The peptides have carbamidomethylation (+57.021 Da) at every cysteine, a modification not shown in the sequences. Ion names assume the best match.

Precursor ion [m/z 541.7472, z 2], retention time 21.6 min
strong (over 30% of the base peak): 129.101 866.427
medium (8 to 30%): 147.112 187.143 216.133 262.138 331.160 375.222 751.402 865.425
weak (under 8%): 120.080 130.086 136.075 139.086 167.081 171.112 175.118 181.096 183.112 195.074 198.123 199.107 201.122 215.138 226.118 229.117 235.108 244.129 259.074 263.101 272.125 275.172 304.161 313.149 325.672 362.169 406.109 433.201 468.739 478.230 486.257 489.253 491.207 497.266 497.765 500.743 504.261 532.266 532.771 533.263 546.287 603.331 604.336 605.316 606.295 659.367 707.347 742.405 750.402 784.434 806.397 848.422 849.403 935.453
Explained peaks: 175.118 -> y1, 304.161 -> y2, 433.201 -> y3, 546.287 -> y4, 659.367 -> y5, 806.397 -> y6, 742.405 -> y6-64, 259.074 -> b2-18, 406.109 -> b3-18
Ranking: {"EM(+15.99)M(+15.99)LLEER": "90%"}
Molecular formula: C43H75N11O17S2 | Mass error: +1.4 ppm | Intensity explained: 10% | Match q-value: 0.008 | Protein: 1,4-alpha-glucan branching enzyme (CELE_T04A8.7, Q22137) | Location: 567-574 | Neutral mass: 1081.480 Da | Order not shown by the fragments: E1-M2

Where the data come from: The sample under study is from Caenorhabditis elegans. Sample details: material: embryos; treatment: heat stress (26 °C); extract: GFP-Trap immunoprecipitation. The protease used was trypsin. Mass spectrometer Orbitrap Exploris 480, fragmentation HCD.